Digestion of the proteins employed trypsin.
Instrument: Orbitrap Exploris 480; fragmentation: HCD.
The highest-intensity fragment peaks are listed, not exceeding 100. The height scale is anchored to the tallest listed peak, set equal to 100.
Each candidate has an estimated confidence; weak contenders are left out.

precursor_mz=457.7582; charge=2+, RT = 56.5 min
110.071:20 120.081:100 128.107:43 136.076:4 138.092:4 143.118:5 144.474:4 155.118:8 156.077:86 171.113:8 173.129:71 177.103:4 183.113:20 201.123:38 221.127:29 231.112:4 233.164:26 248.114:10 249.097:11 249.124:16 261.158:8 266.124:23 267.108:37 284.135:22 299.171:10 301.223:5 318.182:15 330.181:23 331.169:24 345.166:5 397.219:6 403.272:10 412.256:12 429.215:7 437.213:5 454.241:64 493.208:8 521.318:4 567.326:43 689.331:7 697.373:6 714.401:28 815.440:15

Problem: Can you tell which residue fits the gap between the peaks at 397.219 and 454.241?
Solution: The spacing comes out at 57.022. That corresponds to glycine (G), residue mass 57.021.

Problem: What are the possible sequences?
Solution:
- VTFLGLQH [99%]

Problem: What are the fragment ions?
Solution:
110.071: H immonium
120.081: F immonium
143.118: LG-28 internal
156.077: y1
171.113: LG internal
173.129: a2
183.113: b2-18
201.123: b2
221.127: TF-28 internal
231.112: TF-18 internal
233.164: FL-28 internal
249.124: TF internal
261.158: FL internal
266.124: y2-18
267.108: y2-17
284.135: y2
299.171: GLQ internal
318.182: FLG internal
330.181: b3-18
397.219: y3
412.256: LGLQ internal
437.213: y4-17
454.241: y4
567.326: y5
697.373: y6-17
815.440: y7

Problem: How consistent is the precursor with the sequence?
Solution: Computed m/z 457.7584, giving -0.3 ppm error.